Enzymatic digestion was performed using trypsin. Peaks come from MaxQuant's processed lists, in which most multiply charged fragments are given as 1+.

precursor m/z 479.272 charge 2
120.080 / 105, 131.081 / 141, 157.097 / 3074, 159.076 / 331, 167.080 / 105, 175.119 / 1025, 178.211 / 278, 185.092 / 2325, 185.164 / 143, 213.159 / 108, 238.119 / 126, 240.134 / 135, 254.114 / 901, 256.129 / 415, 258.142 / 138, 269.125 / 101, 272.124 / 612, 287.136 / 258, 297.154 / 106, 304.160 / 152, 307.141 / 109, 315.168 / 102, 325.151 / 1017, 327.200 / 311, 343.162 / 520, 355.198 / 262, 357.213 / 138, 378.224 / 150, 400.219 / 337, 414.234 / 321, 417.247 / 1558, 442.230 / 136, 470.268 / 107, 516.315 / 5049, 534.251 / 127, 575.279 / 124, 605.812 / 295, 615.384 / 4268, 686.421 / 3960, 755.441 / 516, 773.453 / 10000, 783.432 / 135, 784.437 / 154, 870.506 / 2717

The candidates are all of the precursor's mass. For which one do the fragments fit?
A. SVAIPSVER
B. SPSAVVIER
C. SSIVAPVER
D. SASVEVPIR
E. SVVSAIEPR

B, SPSAVVIER. The b and y ion matches total 5 for A, 13 for B, 4 for C, 4 for D and 3 for E.

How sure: 0.99
Identified fragments:
internal SA-CO 131.08
a2 157.10
internal SA 159.08
b2-H2O 167.08
y1 175.12
b2 185.09
internal VI-CO 185.16
internal VI 213.16
internal PSA-H2O 238.12
b3-H2O 254.11
internal PSA 256.13
b3 272.12
y2-NH3 287.14
y2 304.16
a4 315.17
b4-H2O 325.15
b4 343.16
internal PSAV 355.20
internal SAVV 357.21
y7-H2O++ 378.22
y3-NH3 400.22
a5 414.23
y3 417.25
b5 442.23
parent-H2O++ 470.27
y4 516.32
y5 615.38
y6 686.42
y7-H2O 755.44
y7 773.45
b8 783.43
y8 870.51